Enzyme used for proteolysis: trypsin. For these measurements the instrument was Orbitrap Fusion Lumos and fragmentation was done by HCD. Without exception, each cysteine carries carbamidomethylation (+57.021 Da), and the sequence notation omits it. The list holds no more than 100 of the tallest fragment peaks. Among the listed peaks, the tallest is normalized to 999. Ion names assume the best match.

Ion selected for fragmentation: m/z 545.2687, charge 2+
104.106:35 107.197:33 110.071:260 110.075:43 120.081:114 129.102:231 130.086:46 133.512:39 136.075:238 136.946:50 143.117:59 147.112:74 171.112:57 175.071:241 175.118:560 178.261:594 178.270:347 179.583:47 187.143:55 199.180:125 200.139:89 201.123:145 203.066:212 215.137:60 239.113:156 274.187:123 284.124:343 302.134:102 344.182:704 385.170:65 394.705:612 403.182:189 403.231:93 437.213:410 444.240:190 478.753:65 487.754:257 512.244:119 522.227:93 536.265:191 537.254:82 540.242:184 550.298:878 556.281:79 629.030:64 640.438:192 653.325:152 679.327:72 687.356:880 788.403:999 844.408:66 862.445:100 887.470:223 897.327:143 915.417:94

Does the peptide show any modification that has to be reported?
No, none.

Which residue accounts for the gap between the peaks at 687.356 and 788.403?
Gap of 101.047 observed, consistent with residue mass 101.048 for threonine (T).

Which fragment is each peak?
* 175.118 = y1 +R
* 437.213 = y3 +FD
* 550.298 = y4 +L
* 687.356 = y5 +H
* 344.182 = y5²⁺
* 788.403 = y6 +T
* 394.705 = y6²⁺
* 887.470 = y7 +V
* 444.240 = y7²⁺
* 487.754 = y8²⁺ +S
* 203.066 = b2 +DS
* 302.134 = b3 +V
* 403.182 = b4 +T
* 540.242 = b5 +H
* 653.325 = b6 +L
* 915.417 = b8 +FD
* 478.753 = y8-H2O²⁺
* 284.124 = b3-H2O
* 385.170 = b4-H2O
* 522.227 = b5-H2O
* 175.071 = a2
* 512.244 = a5
* 536.265 = precursor-H2O²⁺
* 201.123 = internal VT
* 239.113 = internal TH
* 110.071 = imm H
* 120.081 = imm F

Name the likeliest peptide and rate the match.
DSVTHLFDR (secure, 99%)

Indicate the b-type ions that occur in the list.
b2, b3, b4, b5, b6 and b8.

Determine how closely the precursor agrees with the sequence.
The error is -2.0 ppm, given a calculated m/z of 545.2698.